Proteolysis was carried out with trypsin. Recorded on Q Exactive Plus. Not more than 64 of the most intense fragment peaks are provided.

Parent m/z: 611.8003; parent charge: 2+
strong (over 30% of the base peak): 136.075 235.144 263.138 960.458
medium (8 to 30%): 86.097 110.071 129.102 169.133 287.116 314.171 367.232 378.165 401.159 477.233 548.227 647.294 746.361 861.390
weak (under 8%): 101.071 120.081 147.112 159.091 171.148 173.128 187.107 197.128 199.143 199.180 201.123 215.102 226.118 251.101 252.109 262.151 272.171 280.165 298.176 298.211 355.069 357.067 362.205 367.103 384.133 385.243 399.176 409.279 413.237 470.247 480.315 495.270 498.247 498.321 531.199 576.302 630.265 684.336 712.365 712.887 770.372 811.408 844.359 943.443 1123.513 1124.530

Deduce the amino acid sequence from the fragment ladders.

Converting the precursor at m/z 611.8003 (2+) to neutral mass gives 1221.586 Da.

The y series goes from the C-terminus, and its starting value is water plus a proton (19.018):
y2 287.116: +268.098 = a gap that could be H + M
y3 401.159: +114.043 = N
y4 548.227: +147.068 = F
y5 647.294: +99.067 = V
y6 746.361: +99.067 = V
y7 861.390: +115.029 = D
y8 960.458: +99.068 = V
y9 1123.513: +163.055 = Y
Subtract the last y ion from the whole peptide (MH+): 99.08 = V

Take a proton (1.007) as the start and read the b series from the N-terminus:
b2 263.138: +262.131 = a gap that could be V + Y
b3 362.205: +99.067 = V
b4 477.233: +115.028 = D
b5 576.302: +99.069 = V

Putting the steps together: VYVDVVFN<gap 268.098>. This is not a full sequence.

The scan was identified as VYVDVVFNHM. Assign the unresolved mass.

Gap 268.098 -> HM (268.099)
The whole peptide comes to 1221.585 Da, against 1221.586 measured.

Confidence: almost certain, 99%
Marked peaks:
mz,ion
110.071,immonium H
120.081,immonium F
136.075,immonium Y
171.148,internal VV-CO
187.107,internal VD-CO
199.143,internal VV
215.102,internal VD
235.144,a2
252.109,internal NH
263.138,b2
287.116,y2
314.171,internal VDV
362.205,b3
378.165,internal YVD
384.133,y3-NH3
399.176,internal FNH
401.159,y3
413.237,internal VDVV
477.233,b4
498.247,internal VFNH
531.199,y4-NH3
548.227,y4
576.302,b5
630.265,y5-NH3
647.294,y5
746.361,y6
844.359,y7-NH3
861.390,y7
960.458,y8
1123.513,y9